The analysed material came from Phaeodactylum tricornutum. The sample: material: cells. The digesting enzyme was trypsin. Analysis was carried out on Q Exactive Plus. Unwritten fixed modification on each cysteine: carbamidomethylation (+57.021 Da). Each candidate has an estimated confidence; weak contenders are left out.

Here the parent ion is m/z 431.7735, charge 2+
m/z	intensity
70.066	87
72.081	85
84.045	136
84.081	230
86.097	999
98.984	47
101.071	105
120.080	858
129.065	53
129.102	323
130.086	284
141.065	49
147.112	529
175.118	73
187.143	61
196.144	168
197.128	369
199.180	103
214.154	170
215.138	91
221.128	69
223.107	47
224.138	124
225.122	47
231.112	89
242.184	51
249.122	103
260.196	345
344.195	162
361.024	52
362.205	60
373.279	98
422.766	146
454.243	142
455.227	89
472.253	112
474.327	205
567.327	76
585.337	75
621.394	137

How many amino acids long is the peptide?
Peptide length = 7 residues.

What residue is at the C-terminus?
K = lysine.

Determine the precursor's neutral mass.
861.532 Da, i.e. (m/z − 1.00728) × 2.

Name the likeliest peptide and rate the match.
QLFTILK (near certain, 99%)

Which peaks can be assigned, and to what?
147.112 [y1] | 260.196 [y2] | 373.279 [y3] | 474.327 [y4] | 621.394 [y5] | 129.102 [y1-18] | 130.086 [y1-17] | 242.184 [y2-18] | 224.138 [b2-18] | 225.122 [b2-17] | 472.253 [b4-18] | 585.337 [b5-18] | 101.071 [a1] | 214.154 [a2] | 422.766 [precursor-18(2+)] | 187.143 [int TI-28] | 197.128 [int TI-18] | 215.138 [int TI] | 221.128 [int FT-28] | 231.112 [int FT-18] | 249.122 [int FT] | 344.195 [int LFT-18] | 362.205 [int LFT] | 84.045 [imm(Q-17)] | 84.081 [imm(K-17)] | 86.097 [imm(L/I)] | 120.080 [imm(F)]

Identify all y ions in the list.
y1, y2, y3, y4 and y5.

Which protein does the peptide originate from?
PDZ domain-containing protein (PTTT1_LOCUS10363, A0A8J9X493), residues 139 to 145.